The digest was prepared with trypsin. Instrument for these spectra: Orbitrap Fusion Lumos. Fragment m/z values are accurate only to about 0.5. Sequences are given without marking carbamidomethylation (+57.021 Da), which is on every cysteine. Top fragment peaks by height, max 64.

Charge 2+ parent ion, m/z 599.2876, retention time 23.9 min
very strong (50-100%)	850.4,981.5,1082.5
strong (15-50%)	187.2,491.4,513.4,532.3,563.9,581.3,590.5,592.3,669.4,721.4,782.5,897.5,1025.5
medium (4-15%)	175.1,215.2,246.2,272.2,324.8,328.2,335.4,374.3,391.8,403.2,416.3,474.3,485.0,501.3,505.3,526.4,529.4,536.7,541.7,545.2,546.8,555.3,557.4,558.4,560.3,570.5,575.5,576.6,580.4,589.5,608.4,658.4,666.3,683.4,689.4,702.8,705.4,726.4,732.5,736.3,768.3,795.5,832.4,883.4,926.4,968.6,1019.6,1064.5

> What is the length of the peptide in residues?
Number of residues: 11.

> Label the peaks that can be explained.
175.1 y1, 272.2 y2, 403.2 y3, 532.3 y4, 669.4 y5, 335.4 y5++, 782.5 y6, 391.8 y6++, 897.5 y7, 968.6 y8, 485.0 y8++, 1025.5 y9, 513.4 y9++, 563.9 y10++, 416.3 b5, 529.4 b6, 666.3 b7, 795.5 b8, 926.4 b9, 501.3 a6, 590.5 parent-H2O++

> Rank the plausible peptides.
ATGADLHEMPR
Confidence: firm

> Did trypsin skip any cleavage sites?
Missed sites: 0.

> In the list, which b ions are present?
b5, b6, b7, b8 and b9.

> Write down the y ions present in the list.
y1, y2, y3, y4, y5, y6, y7, y8, y9 and y10.

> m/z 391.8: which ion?
m/z 391.8 corresponds to y6++, i.e. the last 6 residues (LHEMPR), charge 2+.